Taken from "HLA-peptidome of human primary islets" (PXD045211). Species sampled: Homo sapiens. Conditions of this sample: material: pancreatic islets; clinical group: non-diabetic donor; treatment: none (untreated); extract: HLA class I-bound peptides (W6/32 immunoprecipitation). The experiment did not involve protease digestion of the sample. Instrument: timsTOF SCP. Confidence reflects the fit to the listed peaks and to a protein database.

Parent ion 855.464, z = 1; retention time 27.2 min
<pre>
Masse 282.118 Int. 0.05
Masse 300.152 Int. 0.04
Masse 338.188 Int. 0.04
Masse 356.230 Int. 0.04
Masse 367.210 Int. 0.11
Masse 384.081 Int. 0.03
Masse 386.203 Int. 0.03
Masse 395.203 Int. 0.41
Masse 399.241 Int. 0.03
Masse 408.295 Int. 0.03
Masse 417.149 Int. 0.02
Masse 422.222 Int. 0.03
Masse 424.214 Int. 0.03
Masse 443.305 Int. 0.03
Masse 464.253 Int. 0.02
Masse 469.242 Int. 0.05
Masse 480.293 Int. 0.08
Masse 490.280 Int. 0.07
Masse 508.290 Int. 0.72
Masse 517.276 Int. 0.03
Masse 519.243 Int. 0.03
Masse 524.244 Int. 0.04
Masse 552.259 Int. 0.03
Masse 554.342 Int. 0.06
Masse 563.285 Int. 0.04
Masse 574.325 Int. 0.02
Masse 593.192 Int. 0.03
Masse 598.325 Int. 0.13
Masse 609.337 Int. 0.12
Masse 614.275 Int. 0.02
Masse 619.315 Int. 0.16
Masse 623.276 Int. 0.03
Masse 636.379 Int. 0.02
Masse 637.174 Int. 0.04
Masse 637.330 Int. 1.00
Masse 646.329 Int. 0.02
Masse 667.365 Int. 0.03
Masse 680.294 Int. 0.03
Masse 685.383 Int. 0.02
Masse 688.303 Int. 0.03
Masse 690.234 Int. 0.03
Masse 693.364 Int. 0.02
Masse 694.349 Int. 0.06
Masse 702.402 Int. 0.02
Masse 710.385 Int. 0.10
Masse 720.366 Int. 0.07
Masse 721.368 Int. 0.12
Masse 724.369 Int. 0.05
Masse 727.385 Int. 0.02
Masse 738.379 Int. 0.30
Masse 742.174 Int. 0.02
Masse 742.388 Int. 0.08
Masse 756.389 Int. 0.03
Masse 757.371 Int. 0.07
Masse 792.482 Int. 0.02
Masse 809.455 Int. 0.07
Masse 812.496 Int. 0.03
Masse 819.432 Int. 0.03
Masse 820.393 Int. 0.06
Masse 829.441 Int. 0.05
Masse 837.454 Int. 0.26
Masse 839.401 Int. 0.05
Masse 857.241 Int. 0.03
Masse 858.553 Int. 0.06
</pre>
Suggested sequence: LSGHLETV
Chance of being right: 99%
Modified residues: none
Molecular formula: C37H62N10O13
Monoisotopic mass: 854.4498 Da
Cleavages seen: 6 of 7
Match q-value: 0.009
Explained peaks:
y5 598.325
y7 742.388
b4 395.203
b5 508.290
b6 637.330
b7 738.379
y7-H2O 724.369
b5-H2O 490.280
b6-H2O 619.315
b7-H2O 720.366
a4 367.210
a5 480.293
a6 609.337
a7 710.385
parent-H2O 837.454
int SGH 282.118